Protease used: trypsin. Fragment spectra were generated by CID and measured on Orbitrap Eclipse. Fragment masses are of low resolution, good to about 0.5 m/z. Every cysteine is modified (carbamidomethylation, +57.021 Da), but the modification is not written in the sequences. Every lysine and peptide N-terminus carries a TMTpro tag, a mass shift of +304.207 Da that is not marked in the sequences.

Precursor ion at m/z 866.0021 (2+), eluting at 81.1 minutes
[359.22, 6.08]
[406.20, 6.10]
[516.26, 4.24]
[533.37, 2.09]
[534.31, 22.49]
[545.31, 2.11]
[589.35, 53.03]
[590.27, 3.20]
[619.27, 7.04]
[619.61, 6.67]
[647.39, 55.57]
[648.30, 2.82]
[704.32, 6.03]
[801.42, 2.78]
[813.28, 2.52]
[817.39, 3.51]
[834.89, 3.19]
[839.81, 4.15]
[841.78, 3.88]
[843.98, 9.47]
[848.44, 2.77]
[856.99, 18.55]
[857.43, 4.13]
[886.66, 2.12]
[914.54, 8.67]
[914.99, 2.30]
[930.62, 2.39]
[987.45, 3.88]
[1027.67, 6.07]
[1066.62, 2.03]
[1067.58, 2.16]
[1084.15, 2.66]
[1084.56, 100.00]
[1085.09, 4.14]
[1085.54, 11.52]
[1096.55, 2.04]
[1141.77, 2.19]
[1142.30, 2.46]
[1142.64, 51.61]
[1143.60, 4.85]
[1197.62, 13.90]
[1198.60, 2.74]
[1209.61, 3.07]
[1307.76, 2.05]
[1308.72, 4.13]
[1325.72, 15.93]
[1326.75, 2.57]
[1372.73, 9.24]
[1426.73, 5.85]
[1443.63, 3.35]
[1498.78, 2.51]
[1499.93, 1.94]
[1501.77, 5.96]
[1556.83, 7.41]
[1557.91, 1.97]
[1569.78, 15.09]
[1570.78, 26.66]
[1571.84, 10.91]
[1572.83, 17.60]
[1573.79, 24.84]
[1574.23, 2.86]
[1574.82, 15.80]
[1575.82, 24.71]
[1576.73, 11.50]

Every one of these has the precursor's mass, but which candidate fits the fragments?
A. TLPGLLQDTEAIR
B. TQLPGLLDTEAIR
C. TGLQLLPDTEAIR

The answer is TQLPGLLDTEAIR, option B. The matched b and y ions number 10 for A, 19 for B and 14 for C.

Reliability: 99%
Labelled peaks:
* 359.22 = y3
* 589.35 = y5
* 704.32 = y6
* 817.39 = y7
* 930.62 = y8
* 987.45 = y9
* 1084.56 = y10
* 1197.62 = y11
* 1325.72 = y12
* 406.20 = b1
* 534.31 = b2
* 647.39 = b3
* 801.42 = b5
* 914.54 = b6
* 1027.67 = b7
* 1142.64 = b8
* 1372.73 = b10
* 1443.63 = b11
* 1556.83 = b12
* 1066.62 = y10-H2O
* 1067.58 = y10-NH3
* 1307.76 = y12-H2O
* 1308.72 = y12-NH3
* 516.26 = b2-H2O
* 1426.73 = b11-NH3
* 856.99 = prec-H2O++
* 590.27 = y5 isotope
* 648.30 = b3 isotope
* 1143.60 = b8 isotope
* 1198.60 = y11 isotope
* 1326.75 = y12 isotope
* 1557.91 = b12 isotope